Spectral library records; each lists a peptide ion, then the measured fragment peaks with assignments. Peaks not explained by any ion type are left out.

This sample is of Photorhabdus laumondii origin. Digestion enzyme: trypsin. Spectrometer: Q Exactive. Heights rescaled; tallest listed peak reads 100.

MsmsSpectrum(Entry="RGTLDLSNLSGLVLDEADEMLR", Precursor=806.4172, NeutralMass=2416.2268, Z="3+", m_z=np.array([1091.505, 978.420, 1114.587, 857.448, 1227.671, 1190.574, 863.394, 734.351, 485.770, 548.791, 548.286, 1326.740, 663.314, 970.534, 175.119, 543.289, 614.339, 1447.714, 1057.567, 1360.685, 419.244, 520.281, 656.374, 557.797, 1199.677, 185.165, 743.405, 420.220, 288.203, 229.118, 529.286, 258.145, 845.378, 213.160, 1298.750, 725.395, 960.407]), RelativeIntensity=np.array([100.0, 89.5, 88.7, 48.4, 47.9, 38.1, 33.5, 29.1, 22.6, 22.2, 20.1, 19.9, 19.6, 15.4, 15.2, 13.7, 12.1, 11.6, 10.9, 10.8, 10.7, 10.4, 10.2, 9.8, 9.5, 8.6, 7.9, 7.5, 7.2, 6.1, 6.0, 5.9, 5.4, 5.1, 5.1, 5.0, 4.7]), label=["y9", "y8", "b11", "b8", "b12", "y10", "y7", "y6", "b9^2+", "b11-H2O^2+", "y4", "b13", "y5", "b9", "y1", "b5", "b12^2+", "y13", "b10", "y12", "y3", "b10-H2O^2+", "b6", "b11^2+", "a12", "int(LV-CO)", "b7", "b8-H2O^2+", "y2", "int(LD)", "b10^2+", "int(LSG)", "y7-H2O", "int(LV)", "a13", "b7-H2O", "y8-H2O"])
Match confidence: 99%

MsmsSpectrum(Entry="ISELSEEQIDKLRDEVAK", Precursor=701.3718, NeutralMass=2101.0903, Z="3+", m_z=np.array([995.011, 830.432, 886.973, 951.495, 312.156, 201.123, 173.129, 330.166, 786.915, 217.082, 317.219, 722.393, 183.113, 958.570, 986.006, 218.150, 942.491, 147.113, 1073.595, 664.010, 878.461, 821.925, 446.261, 663.677, 657.874, 821.427, 189.087, 199.071, 877.968]), RelativeIntensity=np.array([100.0, 90.0, 50.2, 49.1, 39.2, 30.7, 29.3, 26.7, 21.7, 18.7, 18.1, 17.5, 16.7, 13.9, 13.2, 13.2, 12.1, 11.1, 10.3, 9.8, 8.3, 8.3, 7.9, 7.4, 7.3, 7.1, 6.8, 6.8, 6.0]), label=["y17^2+", "y14^2+", "y15^2+", "y16^2+", "b3-H2O", "b2", "a2", "b3", "y13^2+", "int(SE)", "y3", "y12^2+", "b2-H2O", "y8", "y17-H2O^2+", "y2", "y16-H2O^2+", "y1", "y9", "y17^3+ 13C", "y15-NH3^2+", "y14-NH3^2+", "y4", "y17^3+", "y11^2+", "y14-H2O^2+", "int(SE-CO)", "int(SE-H2O)", "y15-H2O^2+"])
Match confidence: 99%

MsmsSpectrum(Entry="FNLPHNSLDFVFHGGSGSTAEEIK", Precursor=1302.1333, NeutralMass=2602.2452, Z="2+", m_z=np.array([1115.034, 1172.550, 1035.495, 1284.639, 1319.624, 262.119, 1565.763, 1038.500, 1431.710, 1106.529, 1171.576, 1680.792, 1880.908, 1568.762, 723.358, 1185.571, 589.325, 1994.964, 609.314, 1418.692, 664.306, 978.475]), RelativeIntensity=np.array([100.0, 81.2, 58.3, 37.7, 37.6, 35.8, 33.3, 32.7, 19.1, 19.0, 18.2, 17.1, 17.1, 16.8, 16.7, 15.4, 14.9, 14.7, 14.6, 14.5, 13.4, 13.3]), label=["y21^2+", "y12", "y11", "b11", "y13", "b2", "y15", "b9", "b12", "y21-NH3^2+", "y22^2+", "y16", "y18", "b13", "b6", "b10", "y5", "y19", "b5", "y14", "int(PHNSLD)", "y10"])
Match confidence: 99%